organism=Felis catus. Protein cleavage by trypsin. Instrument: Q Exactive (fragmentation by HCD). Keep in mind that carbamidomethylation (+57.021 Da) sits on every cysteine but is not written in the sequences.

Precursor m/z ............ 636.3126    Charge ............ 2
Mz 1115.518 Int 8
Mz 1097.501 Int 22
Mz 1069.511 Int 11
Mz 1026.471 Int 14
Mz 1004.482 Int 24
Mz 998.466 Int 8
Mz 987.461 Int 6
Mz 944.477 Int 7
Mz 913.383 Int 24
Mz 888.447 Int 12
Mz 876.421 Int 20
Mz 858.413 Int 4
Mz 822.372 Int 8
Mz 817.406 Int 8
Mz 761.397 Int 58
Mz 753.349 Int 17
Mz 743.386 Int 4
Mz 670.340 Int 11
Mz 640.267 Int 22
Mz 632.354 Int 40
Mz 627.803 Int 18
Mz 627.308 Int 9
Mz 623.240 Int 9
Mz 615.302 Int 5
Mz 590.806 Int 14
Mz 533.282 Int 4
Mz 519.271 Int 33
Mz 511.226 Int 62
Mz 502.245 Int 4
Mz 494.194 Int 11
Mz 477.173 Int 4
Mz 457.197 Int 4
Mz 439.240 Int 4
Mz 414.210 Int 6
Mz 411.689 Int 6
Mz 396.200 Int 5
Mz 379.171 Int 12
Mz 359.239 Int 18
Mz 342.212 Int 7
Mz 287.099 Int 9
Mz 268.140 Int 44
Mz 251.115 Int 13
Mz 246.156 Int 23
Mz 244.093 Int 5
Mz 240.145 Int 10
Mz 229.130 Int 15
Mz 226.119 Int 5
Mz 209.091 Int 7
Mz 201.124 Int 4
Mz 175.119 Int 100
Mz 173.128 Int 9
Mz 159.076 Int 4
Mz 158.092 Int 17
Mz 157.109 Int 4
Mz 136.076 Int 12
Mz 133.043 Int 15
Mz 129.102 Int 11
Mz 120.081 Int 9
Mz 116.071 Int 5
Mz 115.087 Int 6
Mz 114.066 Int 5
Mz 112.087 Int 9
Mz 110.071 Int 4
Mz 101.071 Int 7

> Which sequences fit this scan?
- [-17.0265]-QRQDELCLAR	confident, 99%

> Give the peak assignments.
175.12 y1, 246.16 y2, 359.24 y3, 519.27 y4, 632.35 y5, 761.40 y6, 876.42 y7, 1004.48 y8, 268.14 b2, 396.20 b3, 511.23 b4, 640.27 b5, 753.35 b6, 913.38 b7, 457.20 b7++, 1026.47 b8, 1097.50 b9, 157.11 y1-H2O, 158.09 y1-NH3, 229.13 y2-NH3, 342.21 y3-NH3, 502.25 y4-NH3, 743.39 y6-H2O, 858.41 y7-H2O, 987.46 y8-NH3, 251.12 b2-NH3, 379.17 b3-NH3, 494.19 b4-NH3, 623.24 b5-NH3, 240.15 a2, 998.47 a8, 1069.51 a9, 627.31 prec-H2O++, 627.80 prec-NH3++, 244.09 internal QD, 101.07 Imm-Q, 112.09 Imm-R-NH3, 133.04 Imm-C(cam)